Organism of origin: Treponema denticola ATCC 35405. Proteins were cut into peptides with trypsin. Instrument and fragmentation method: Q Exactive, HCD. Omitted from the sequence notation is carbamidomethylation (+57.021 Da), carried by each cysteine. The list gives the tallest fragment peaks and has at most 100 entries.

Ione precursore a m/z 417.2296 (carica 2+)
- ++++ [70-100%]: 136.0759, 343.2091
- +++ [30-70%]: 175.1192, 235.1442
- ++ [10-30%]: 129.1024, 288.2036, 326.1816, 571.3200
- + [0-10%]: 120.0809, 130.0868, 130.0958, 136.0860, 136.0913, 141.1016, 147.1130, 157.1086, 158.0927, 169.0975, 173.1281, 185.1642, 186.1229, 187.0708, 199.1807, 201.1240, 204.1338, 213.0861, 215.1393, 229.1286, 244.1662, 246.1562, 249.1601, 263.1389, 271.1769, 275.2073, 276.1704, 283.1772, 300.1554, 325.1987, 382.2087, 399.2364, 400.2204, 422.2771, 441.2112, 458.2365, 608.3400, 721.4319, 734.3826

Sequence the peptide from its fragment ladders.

The neutral mass is 832.445 Da for the 2+ precursor at m/z 417.2296.

With water plus a proton (19.018) as the starting point, the y ladder from the C-terminus reads:
y1 175.1192: +156.1014 = R
y2 246.1562: +71.0370 = A
y3 343.2091: +97.0529 = P
y4 458.2365: +115.0274 = D
y5 571.3200: +113.0835 = L/I
y6 734.3826: +163.0626 = Y
Subtracting the last y ion from MH+: 99.07 = V

We match the spectrum to VYIDPAR, calculated mass 832.444 Da. Note that the steps do not separate L from I.

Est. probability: 99%
Fragment matches:
ion	m/z
immonium Y	136.08
PA-28 internal	141.10
y1-18	157.11
y1-17	158.09
PA internal	169.10
y1	175.12
DP internal	213.09
y2-17	229.13
a2	235.14
y2	246.16
b2	263.14
y3-18	325.20
y3-17	326.18
y3	343.21
y4-17	441.21
y4	458.24
y5	571.32
y6	734.38